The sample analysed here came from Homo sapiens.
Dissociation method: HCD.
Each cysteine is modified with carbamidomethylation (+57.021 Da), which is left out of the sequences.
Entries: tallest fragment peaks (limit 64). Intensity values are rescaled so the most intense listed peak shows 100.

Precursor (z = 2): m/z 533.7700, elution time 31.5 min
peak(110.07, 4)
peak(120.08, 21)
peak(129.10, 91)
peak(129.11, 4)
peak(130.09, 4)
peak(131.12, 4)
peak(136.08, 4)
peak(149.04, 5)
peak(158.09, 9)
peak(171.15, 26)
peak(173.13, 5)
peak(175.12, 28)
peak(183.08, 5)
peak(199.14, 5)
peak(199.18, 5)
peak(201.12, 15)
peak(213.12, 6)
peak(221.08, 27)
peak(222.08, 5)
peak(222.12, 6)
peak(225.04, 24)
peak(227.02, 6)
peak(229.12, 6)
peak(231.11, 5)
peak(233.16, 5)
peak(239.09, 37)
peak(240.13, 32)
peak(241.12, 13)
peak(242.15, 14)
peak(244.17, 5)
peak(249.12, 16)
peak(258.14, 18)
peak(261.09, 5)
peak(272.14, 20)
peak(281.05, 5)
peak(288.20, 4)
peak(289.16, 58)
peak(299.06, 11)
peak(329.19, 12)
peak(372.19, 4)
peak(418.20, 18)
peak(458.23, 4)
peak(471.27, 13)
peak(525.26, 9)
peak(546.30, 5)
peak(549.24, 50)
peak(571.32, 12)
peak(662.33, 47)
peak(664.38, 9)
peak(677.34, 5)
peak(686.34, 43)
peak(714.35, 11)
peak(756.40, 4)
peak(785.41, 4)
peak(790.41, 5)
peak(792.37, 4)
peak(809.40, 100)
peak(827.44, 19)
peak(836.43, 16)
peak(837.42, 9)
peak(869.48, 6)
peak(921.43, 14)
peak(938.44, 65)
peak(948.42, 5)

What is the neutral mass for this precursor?
The expression (m/z − 1.00728) × 2 evaluates to 1065.525 Da.

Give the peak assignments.
  120.08 imm(F)
  129.11 imm(R)
  158.09 y1-NH3
  175.12 y1
  240.13 b2-H2O
  241.12 b2-NH3
  258.14 b2
  261.09 ME internal
  272.14 y2-NH3
  289.16 y2
  418.20 y3
  525.26 p-NH3²⁺
  549.24 y4
  662.33 y5
  792.37 y6-NH3
  809.40 y6
  938.44 y7

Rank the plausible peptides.
KEFLMENR (prob. 0.99)

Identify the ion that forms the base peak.
m/z 809.40 is labelled y6, which refers to the last 6 residues (FLMENR), charge 1+.

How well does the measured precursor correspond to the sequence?
By calculation the m/z is 533.7711, which means an error of -2.1 ppm.

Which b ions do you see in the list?
b2.

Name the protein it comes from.
CST complex subunit STN1 (STN1, Q9H668), residues 213 to 220.